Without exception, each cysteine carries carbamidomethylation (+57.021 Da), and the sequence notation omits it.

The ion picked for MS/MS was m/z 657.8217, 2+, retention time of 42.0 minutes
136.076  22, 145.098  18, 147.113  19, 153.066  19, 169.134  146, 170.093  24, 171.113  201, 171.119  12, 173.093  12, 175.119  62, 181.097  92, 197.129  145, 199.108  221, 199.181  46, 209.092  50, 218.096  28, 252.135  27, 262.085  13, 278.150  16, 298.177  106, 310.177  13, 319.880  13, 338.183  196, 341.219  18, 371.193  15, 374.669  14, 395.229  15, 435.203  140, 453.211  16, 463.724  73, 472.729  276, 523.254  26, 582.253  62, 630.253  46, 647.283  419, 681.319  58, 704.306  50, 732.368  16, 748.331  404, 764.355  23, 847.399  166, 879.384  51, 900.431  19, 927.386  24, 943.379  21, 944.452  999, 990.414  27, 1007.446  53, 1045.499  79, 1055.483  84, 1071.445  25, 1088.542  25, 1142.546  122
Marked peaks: 145.10 is a2, 169.13 is internal-PV-28, 171.11 is internal-TP-28, 173.09 is b2, 175.12 is y1, 181.10 is internal-TP-18, 197.13 is internal-PV, 199.11 is internal-TP, 252.14 is b3-18, 298.18 is internal-TPV, 371.19 is b4, 374.67 is y6(2+), 395.23 is internal-PTPV, 435.20 is y3, 463.72 is y8-18(2+), 472.73 is y8(2+), 523.25 is y9(2+), 630.25 is y5-17, 647.28 is y5, 748.33 is y6, 847.40 is y7, 944.45 is y8, 1045.50 is y9, 1142.55 is y10
Call: ATPTPVTPDMER
Est. probability: 99%
Precursor mass error: +0.2 ppm
Bond coverage: 8 of 11
Protein: Nebulin (Neb, A0A571BF58)
Location: 7230-7241
Another precursor seems to contribute: NM(ox)QDMVEDYR, 2+, precursor 658.77. Ions: 262.09 is b2, 338.18 is y2, 453.21 is y3, 582.25 is y4, 681.32 is y5, 927.39 is y7

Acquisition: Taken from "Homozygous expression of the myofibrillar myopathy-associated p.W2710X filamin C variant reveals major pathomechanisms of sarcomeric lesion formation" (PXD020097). The sample was obtained from Mus musculus. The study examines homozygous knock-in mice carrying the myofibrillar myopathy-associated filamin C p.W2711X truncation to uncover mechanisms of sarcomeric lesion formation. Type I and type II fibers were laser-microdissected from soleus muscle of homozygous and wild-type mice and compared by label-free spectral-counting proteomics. The sample: material: soleus muscle fiber sarcoplasm, laser-microdissected; extract: tryptic digest. The digest was prepared with trypsin. Acquisition instrument: Q Exactive.